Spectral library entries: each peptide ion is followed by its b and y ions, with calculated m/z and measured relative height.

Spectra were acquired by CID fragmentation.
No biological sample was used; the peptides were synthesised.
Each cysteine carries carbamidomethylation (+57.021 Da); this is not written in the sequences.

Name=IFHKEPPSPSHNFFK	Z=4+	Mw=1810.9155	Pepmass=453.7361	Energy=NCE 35
mz,I,ion
147.113,2,y1
147.594,2,y2(2+)
176.109,1,b4(3+)
199.613,1,b3(2+)
219.124,1,b5(3+)
221.128,1,y3(2+)
231.455,1,y5(3+)
251.475,1,b6(3+)
260.466,1,y6(3+)
261.160,18,b2
263.660,2,b4(2+)
278.150,1,y4(2+)
292.817,1,y7(3+)
294.181,3,y2
321.828,1,y8(3+)
328.182,25,b5(2+)
345.187,1,b9(3+)
346.679,6,y5(2+)
354.179,5,y9(3+)
376.708,21,b6(2+)
390.195,4,y6(2+)
398.219,10,b3
419.884,13,b11(3+)
429.544,3,y11(3+)
438.722,35,y7(2+)
441.250,11,y3
468.751,6,b8(2+)
472.242,5,y12(3+)
482.238,13,y8(2+)
506.921,17,b13(3+)
517.277,1,b9(2+)
517.928,100,y13(3+)
526.314,8,b4
530.764,26,y9(2+)
555.293,20,y4
579.291,88,y10(2+)
629.322,6,b11(2+)
643.812,2,y11(2+)
655.356,22,b5
686.344,2,b12(2+)
692.352,4,y5
707.859,9,y12(2+)
752.409,1,b6
759.878,2,b13(2+)
779.383,2,y6
833.412,1,b14(2+)
849.462,1,b7
876.436,8,y7
936.494,1,b8
963.468,1,y8
1033.547,1,b9
1060.521,1,y9
1120.579,1,b10
1157.574,1,y10
1286.616,1,y11
//

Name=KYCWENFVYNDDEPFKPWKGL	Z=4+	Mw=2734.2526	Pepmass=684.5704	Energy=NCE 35
mz,I,ion
243.487,1,y6(3+)
252.152,1,y4(2+)
292.166,1,b2
292.509,1,y7(3+)
317.218,1,y3
324.860,1,y8(3+)
364.726,1,y6(2+)
367.875,1,y9(3+)
384.163,1,b5(2+)
406.217,1,y10(3+)
438.261,1,y7(2+)
441.184,1,b6(2+)
444.559,1,y11(3+)
452.196,1,b3
482.574,1,y12(3+)
486.787,1,y8(2+)
503.298,1,y4
514.718,15,b7(2+)
536.928,20,y13(3+)
551.308,2,y9(2+)
564.253,15,b8(2+)
569.951,7,y14(3+)
600.350,1,y5
608.822,3,y10(2+)
618.974,4,y15(3+)
638.276,2,b4
645.784,4,b9(2+)
656.988,2,y16(3+)
666.335,8,y11(2+)
702.806,1,b10(2+)
712.644,1,b16(3+)
723.357,23,y12(2+)
728.445,1,y6
760.319,1,b11(2+)
762.029,3,y18(3+)
767.318,1,b5
804.888,100,y13(2+)
815.372,1,y19(3+)
817.833,1,b12(2+)
854.422,19,y14(2+)
875.514,1,y7
881.361,4,b6
882.354,2,b13(2+)
927.957,2,y15(2+)
972.567,1,y8
984.978,1,y16(2+)
1028.429,11,b7
1068.462,1,b16(2+)
1101.609,1,y9
1127.498,4,b8
1216.636,1,y10
1222.554,1,y19(2+)
1290.561,1,b9
//

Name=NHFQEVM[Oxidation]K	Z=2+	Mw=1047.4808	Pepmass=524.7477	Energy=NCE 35
mz,I,ion
147.113,1,y1
252.109,53,b2
264.122,2,b4(2+)
294.148,12,y2
378.177,9,b6(2+)
393.217,15,y3
399.178,22,b3
399.197,22,y6(2+)
451.695,17,b7(2+)
467.726,68,y7(2+)
527.236,1,b4
650.318,27,y5
656.279,14,b5
755.347,15,b6
797.386,100,y6
902.383,49,b7
934.445,1,y7
//

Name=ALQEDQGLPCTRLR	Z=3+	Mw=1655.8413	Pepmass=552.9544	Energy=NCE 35
mz,I,ion
175.119,1,y1
185.128,8,b2
222.656,1,y3(2+)
273.180,1,y4(2+)
288.203,1,y2
313.187,5,b3
353.195,1,y5(2+)
401.721,31,y6(2+)
442.230,3,b4
444.304,1,y3
458.263,3,y7(2+)
486.774,16,y8(2+)
545.352,1,y4
557.257,1,b5
608.317,11,y10(2+)
672.838,47,y11(2+)
685.315,2,b6
685.330,2,b12(2+)
705.382,1,y5
736.867,100,y12(2+)
742.337,1,b7
793.409,1,y13(2+)
802.435,1,y6
855.421,4,b8
915.519,1,y7
952.473,1,b9
972.541,1,y8
1112.504,1,b10
1213.552,1,b11
1344.669,1,y11
//

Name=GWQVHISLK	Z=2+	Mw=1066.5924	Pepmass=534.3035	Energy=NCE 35
mz,I,ion
244.108,48,b2
260.197,4,y2
299.190,1,y5(2+)
347.229,43,y3
361.193,1,b6(2+)
372.167,39,b3
404.709,7,b7(2+)
412.753,21,y7(2+)
460.313,34,y4
461.251,7,b8(2+)
471.235,14,b4
505.793,26,y8(2+)
597.372,76,y5
608.294,26,b5
696.440,100,y6
721.378,42,b6
808.410,17,b7
824.499,87,y7
921.494,20,b8
1010.578,1,y8
//

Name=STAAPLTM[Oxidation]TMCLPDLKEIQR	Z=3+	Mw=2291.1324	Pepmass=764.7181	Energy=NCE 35
mz,I,ion
260.124,2,b3
273.156,1,y4(2+)
303.178,1,y2
331.161,6,b4
337.203,1,y5(2+)
393.745,1,y6(2+)
416.262,1,y3
428.214,1,b5
451.259,1,y7(2+)
499.785,5,y8(2+)
541.298,1,b6
556.327,1,y9(2+)
636.342,2,y10(2+)
642.346,2,b7
673.399,2,y5
752.387,4,y12(2+)
786.483,1,y6
789.381,1,b8
825.904,3,y13(2+)
874.425,2,b16(2+)
890.429,1,b9
901.510,1,y7
932.970,3,y15(2+)
938.946,2,b17(2+)
981.496,100,y16(2+)
995.488,1,b18(2+)
998.563,1,y8
1017.015,9,y17(2+)
1059.518,1,b19(2+)
1103.057,1,y19(2+)
1111.647,1,y9
1181.500,1,b11
1271.678,1,y10
1294.584,1,b12
1391.637,1,b13
1402.718,1,y11
//

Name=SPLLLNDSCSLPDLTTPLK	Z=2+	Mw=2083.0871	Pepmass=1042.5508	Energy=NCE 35
mz,I,ion
298.176,1,b3
357.250,9,y3
411.260,7,b4
458.297,8,y4
499.300,1,y9(2+)
524.344,8,b5
559.345,8,y5
638.387,3,b6
666.347,2,y12(2+)
672.429,8,y6
753.414,8,b7
787.456,3,y7
837.424,2,y15(2+)
840.446,3,b8
884.509,100,y8
893.966,3,y16(2+)
950.508,3,y17(2+)
997.593,14,y9
1000.477,4,b9
1084.625,17,y10
1087.509,4,b10
1200.593,24,b11
1244.656,12,y11
1297.646,1,b12
1331.688,21,y12
1412.673,3,b13
1446.714,16,y13
1525.757,5,b14
1560.757,28,y14
1626.804,4,b15
1673.841,14,y15
1727.852,4,b16
1786.926,2,y16
1824.905,1,b17
1900.010,1,y17
1937.989,1,b18
//

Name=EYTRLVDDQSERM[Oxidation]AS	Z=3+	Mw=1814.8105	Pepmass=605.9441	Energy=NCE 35
mz,I,ion
177.087,1,y2
293.113,2,b2
305.137,1,y5(2+)
324.122,4,y3
332.177,1,b5(2+)
348.653,7,y6(2+)
381.711,7,b6(2+)
394.161,2,b3
412.682,5,y7(2+)
439.224,4,b7(2+)
470.195,9,y8(2+)
480.223,16,y4
496.738,8,b8(2+)
527.709,13,y9(2+)
550.262,9,b4
560.767,11,b9(2+)
577.243,17,y10(2+)
604.283,1,b10(2+)
609.266,3,y5
633.785,2,y11(2+)
663.346,2,b5
668.804,6,b11(2+)
696.298,41,y6
711.836,3,y12(2+)
746.855,8,b12(2+)
762.360,28,y13(2+)
762.414,28,b6
820.373,23,b13(2+)
824.357,9,y7
855.891,100,b14(2+)
877.441,7,b7
939.384,4,y8
992.468,5,b8
1054.411,15,y9
1120.527,2,b9
1153.479,1,y10
1207.559,1,b10
//

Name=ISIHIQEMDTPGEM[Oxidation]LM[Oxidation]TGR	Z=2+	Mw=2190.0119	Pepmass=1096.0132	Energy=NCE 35
mz,I,ion
333.188,2,y3
451.266,18,b4
480.223,3,y4
512.234,1,y9(2+)
534.263,1,b9(2+)
564.350,28,b5
593.308,4,y5
620.271,1,y11(2+)
633.313,1,b11(2+)
692.409,13,b6
726.345,1,b13(2+)
740.343,6,y6
750.312,1,y13(2+)
799.863,1,b14(2+)
814.342,1,y14(2+)
821.452,22,b7
856.405,2,b15(2+)
869.386,5,y7
870.884,2,y15(2+)
926.407,6,y8
929.923,1,b16(2+)
939.413,36,y16(2+)
952.492,20,b8
980.447,3,b17(2+)
995.955,12,y17(2+)
1023.460,85,y9
1039.471,6,y18(2+)
1067.519,100,b9
1124.507,64,y10
1168.567,39,b10
1239.534,21,y11
1265.620,3,b11
1322.641,4,b12
1370.575,26,y12
1451.683,11,b13
1499.617,20,y13
1627.676,25,y14
1711.803,3,b15
1740.760,14,y15
1858.838,2,b16
1877.819,1,y16
//

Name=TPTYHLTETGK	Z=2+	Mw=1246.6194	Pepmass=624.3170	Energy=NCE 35
mz,I,ion
199.108,8,b2
204.134,2,y2
268.140,1,y5(2+)
300.155,6,b3
305.182,30,y3
357.184,1,b6(2+)
393.211,23,y7(2+)
434.225,11,y4
463.219,11,b4
472.230,1,b8(2+)
474.743,15,y8(2+)
525.267,100,y9(2+)
535.272,34,y5
551.264,3,b10(2+)
573.793,92,y10(2+)
600.278,12,b5
648.356,38,y6
713.362,17,b6
785.415,93,y7
814.409,5,b7
943.452,28,b8
948.479,56,y8
1044.500,7,b9
1049.526,36,y9
1101.521,15,b10
1146.579,2,y10
//

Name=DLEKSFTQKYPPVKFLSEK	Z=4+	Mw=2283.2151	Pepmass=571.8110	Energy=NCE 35
mz,I,ion
229.118,15,b2
238.639,1,y4(2+)
251.150,2,y6(3+)
276.155,3,y2
284.173,1,y7(3+)
287.148,1,b5(2+)
312.174,8,y5(2+)
316.524,1,y8(3+)
358.161,6,b3
359.857,1,b9(3+)
363.187,10,y3
376.221,10,y6(2+)
403.229,4,y10(3+)
411.206,3,b7(2+)
414.212,1,b10(3+)
446.563,10,b11(3+)
474.282,9,y8(2+)
475.235,10,b8(2+)
476.271,17,y4
478.914,9,b12(3+)
486.256,19,b4
488.613,3,y12(3+)
511.936,4,b13(3+)
522.296,9,y13(3+)
522.808,61,y9(2+)
554.635,16,b14(3+)
573.288,1,b5
600.329,32,y15(3+)
603.658,8,b15(3+)
604.340,37,y10(2+)
620.814,23,b10(2+)
623.340,60,y5
641.352,6,b16(3+)
643.028,50,y16(3+)
668.387,27,y11(2+)
669.340,19,b11(2+)
670.363,10,b17(3+)
686.042,100,y17(3+)
713.377,19,b18(3+)
717.867,7,b12(2+)
720.356,11,b6
723.737,13,y18(3+)
732.417,9,y12(2+)
751.435,21,y6
767.401,28,b13(2+)
782.940,4,y13(2+)
821.404,5,b7
831.448,16,b14(2+)
850.503,5,y7
856.475,3,y14(2+)
899.991,11,y15(2+)
947.556,14,y8
949.463,5,b8
961.525,2,b16(2+)
1005.041,1,b17(2+)
1044.609,10,y9
1069.562,1,b18(2+)
1077.557,2,b9
1207.672,2,y10
1240.621,3,b10
1335.767,1,y11
//

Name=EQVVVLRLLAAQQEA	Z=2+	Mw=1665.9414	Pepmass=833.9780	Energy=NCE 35
mz,I,ion
258.108,2,b2
347.156,11,y3
357.177,1,b3
456.245,1,b4
469.295,1,b8(2+)
475.215,15,y4
500.283,1,y9(2+)
525.837,1,b9(2+)
546.252,23,y5
555.314,2,b5
561.356,1,b10(2+)
596.874,1,b11(2+)
606.359,1,y11(2+)
617.289,39,y6
660.904,1,b12(2+)
668.398,2,b6
705.427,1,y13(2+)
724.933,9,b13(2+)
730.373,7,y7
769.457,1,y14(2+)
789.454,24,b14(2+)
824.499,5,b7
843.457,1,y8
937.583,9,b8
999.558,5,y9
1050.667,100,b9
1112.642,5,y10
1121.704,68,b10
1192.741,53,b11
1211.711,4,y11
1310.779,2,y12
1320.800,25,b12
1409.848,1,y13
1448.858,1,b13
//

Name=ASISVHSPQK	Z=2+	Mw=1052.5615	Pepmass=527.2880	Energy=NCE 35
mz,I,ion
159.076,3,b2
272.160,2,b3
275.171,3,y2
298.661,6,y5(2+)
341.680,12,b7(2+)
348.195,3,y6(2+)
359.193,9,b4
372.224,35,y3
390.206,1,b8(2+)
391.711,35,y7(2+)
448.253,79,y8(2+)
454.235,1,b9(2+)
458.261,5,b5
459.256,87,y4
491.769,33,y9(2+)
595.320,45,b6
596.315,100,y5
682.352,24,b7
695.383,35,y6
779.405,2,b8
782.416,89,y7
895.500,11,y8
907.463,24,b9
982.532,1,y9
//